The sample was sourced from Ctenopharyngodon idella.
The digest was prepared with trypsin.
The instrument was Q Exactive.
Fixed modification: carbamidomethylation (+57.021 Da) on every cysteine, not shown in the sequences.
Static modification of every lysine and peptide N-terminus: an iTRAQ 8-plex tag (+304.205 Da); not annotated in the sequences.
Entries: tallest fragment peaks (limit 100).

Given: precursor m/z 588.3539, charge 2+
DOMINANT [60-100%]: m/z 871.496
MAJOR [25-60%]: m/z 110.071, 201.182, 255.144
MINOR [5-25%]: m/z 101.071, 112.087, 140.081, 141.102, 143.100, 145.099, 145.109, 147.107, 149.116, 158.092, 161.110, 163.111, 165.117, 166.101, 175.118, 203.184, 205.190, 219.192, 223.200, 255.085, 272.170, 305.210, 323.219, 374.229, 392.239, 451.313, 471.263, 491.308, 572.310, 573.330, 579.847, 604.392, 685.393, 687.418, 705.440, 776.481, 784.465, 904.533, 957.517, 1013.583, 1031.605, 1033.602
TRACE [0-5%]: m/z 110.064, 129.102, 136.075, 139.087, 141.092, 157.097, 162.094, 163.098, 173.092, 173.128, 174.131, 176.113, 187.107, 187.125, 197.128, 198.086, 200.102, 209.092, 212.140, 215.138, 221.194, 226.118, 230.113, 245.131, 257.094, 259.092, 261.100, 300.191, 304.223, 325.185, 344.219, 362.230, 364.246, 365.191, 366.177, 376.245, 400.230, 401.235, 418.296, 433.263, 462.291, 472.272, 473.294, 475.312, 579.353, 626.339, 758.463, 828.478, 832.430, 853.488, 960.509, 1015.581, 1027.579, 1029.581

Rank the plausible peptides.
SVLTAQPR
Posterior probability: 99%

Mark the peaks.
101.071 = imm. Q, 112.087 = imm. R-NH3, 158.092 = y1-NH3, 175.118 = y1, 255.144 = y2-NH3, 272.170 = y2, 305.210 = cleaved tag, 364.246 = a1, 392.239 = b1, 400.230 = y3, 471.263 = y4, 473.294 = b2-H2O, 491.308 = b2, 572.310 = y5, 604.392 = b3, 685.393 = y6, 705.440 = b4, 758.463 = b5-H2O, 776.481 = b5, 784.465 = y7, 904.533 = b6

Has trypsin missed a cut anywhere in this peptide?
Count: 0.